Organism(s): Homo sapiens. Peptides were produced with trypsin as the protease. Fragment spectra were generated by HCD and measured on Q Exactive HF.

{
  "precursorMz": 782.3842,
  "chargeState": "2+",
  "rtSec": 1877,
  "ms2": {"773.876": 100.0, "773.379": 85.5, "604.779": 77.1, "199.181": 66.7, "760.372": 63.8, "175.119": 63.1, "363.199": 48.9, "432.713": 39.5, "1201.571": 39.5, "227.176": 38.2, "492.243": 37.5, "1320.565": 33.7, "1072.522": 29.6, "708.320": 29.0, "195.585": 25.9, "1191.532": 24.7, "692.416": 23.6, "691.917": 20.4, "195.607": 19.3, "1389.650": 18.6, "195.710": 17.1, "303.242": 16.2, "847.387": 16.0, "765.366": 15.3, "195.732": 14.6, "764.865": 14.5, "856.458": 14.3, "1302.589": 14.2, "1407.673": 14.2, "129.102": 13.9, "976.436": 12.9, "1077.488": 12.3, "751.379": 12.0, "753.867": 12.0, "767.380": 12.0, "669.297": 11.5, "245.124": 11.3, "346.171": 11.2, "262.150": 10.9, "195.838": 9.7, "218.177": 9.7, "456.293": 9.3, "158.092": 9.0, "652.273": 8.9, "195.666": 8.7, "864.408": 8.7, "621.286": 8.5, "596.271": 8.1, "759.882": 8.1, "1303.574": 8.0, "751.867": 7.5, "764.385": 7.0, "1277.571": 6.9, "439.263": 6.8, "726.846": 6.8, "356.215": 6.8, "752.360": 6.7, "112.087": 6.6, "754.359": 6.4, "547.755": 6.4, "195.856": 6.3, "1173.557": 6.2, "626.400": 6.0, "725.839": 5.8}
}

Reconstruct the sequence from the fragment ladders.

Precursor neutral mass is 1562.754 Da (m/z 782.3842, charge state 2+).

For the y series, read from the C-terminus and start from water plus a proton (19.018):
y1 175.119: +156.101 = R
y2 262.150: +87.031 = S
y3 363.199: +101.049 = T
y4 492.243: +129.044 = E
y5 621.286: +129.043 = E
y6 708.320: +87.034 = S
y7 864.408: +156.088 = R
Between the last y ion and the whole peptide (MH+): 699.35 = an unassigned stretch

The b series is read from the N-terminus and starts from a proton (1.007):
b2 227.176: +226.169 = tentatively L/I + L/I
b3 356.215: +129.039 = E
b 856.458: +500.243 = an unassigned stretch
b 1072.522: +216.064 = a gap consistent with D + T, or E + S
b 1201.571: +129.049 = E
b 1389.650: +188.079 = a gap consistent with G + M, or S + T
From the last b ion up to MH+ less water: 156.10 = R

Given the precursor mass, the b ion at 356.215 and the y ion at 864.408 break bonds that are 344.15 apart: an unassigned stretch

Together the steps give {226.169}E{344.15}RSEETSR, with each open stretch written as its mass.

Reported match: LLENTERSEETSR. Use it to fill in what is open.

226.169 = LL (calculated 226.168)
344.15 = NTE (calculated 344.133)
The peptide's calculated mass is 1562.754 Da.

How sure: 0.99
Peaks accounted for:
mz,ion
112.087,immonium R-NH3
158.092,y1-NH3+
175.119,y1+
199.181,a2+
227.176,b2+
245.124,y2-NH3+
262.150,y2+
346.171,y3-NH3+
356.215,b3+
363.199,y3+
432.713,y7++
492.243,y4+
547.755,y9++
596.271,y10-NH3++
604.779,y10++
621.286,y5+
669.297,y11++
708.320,y6+
725.839,y12++
773.379,precursor-H2O++
773.876,precursor-NH3++
847.387,y7-NH3+
856.458,b7+
864.408,y7+
976.436,y8-NH3+
1072.522,b9+
1077.488,y9-NH3+
1191.532,y10-NH3+
1201.571,b10+
1320.565,y11-NH3+
1389.650,b12+